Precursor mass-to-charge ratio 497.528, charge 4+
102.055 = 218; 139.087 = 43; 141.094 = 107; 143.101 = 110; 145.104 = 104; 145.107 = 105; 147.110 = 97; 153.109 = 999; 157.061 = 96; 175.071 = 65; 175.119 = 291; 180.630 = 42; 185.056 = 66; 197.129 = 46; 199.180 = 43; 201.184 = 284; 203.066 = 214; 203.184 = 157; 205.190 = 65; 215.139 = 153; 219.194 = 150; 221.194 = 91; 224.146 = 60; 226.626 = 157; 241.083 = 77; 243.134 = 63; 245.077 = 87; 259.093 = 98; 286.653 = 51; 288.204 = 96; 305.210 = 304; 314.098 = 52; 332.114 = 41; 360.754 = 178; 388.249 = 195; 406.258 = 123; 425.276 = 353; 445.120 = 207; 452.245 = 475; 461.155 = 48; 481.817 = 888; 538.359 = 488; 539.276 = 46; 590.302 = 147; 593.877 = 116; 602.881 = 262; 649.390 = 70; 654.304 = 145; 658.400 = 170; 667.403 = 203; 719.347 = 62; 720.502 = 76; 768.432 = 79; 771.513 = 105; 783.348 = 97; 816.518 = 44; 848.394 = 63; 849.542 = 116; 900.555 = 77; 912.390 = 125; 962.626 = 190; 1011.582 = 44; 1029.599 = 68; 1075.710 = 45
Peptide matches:
- (itraq8)-M(ox)SDEEILEK(itraq8)LR, 99%
Theoretical neutral mass: 1986.0917 Da
Share of listed intensity explained: 62%
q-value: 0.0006
Protein match: Serine/threonine-protein kinase PAK 1 (Pak1, P35465)
Residues: 247-257
Precursor neutral mass: 1986.083 Da
Residues whose order the peaks leave open: none
Labelled peaks: 481.817 is y5++, 538.359 is y6++, 452.245 is b1, 425.276 is y4++, 305.210 is whole tag, 175.119 is y1, 602.881 is y7++, 102.055 is Imm-E, 203.066 is int(SD), 667.403 is y8++, 962.626 is y5, 360.754 is y3++, 658.400 is y8-H2O++, 215.139 is int(EI-CO), 590.302 is b3-CH4SO, 654.304 is b3, 912.390 is b5, 593.877 is y7-H2O++, 849.542 is y4, 259.093 is int(EE), 783.348 is b4, 288.204 is y2, 245.077 is int(DE), 768.432 is y10++, 241.083 is int(EE-H2O), 720.502 is y3, 185.056 is int(SD-H2O), 175.071 is int(SD-CO), 848.394 is b5-CH4SO, 243.134 is int(EI), 719.347 is b4-CH4SO, 314.098 is int(SDE-H2O), 461.155 is int(SDEE), 539.276 is b2, 1075.710 is y6, 332.114 is int(SDE)

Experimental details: The sample is from Rattus rattus. Sample details: material: INS-1E insulinoma cells; strain: INS-1E. Protein cleavage by trypsin. Acquired on LTQ Orbitrap Velos with HCD.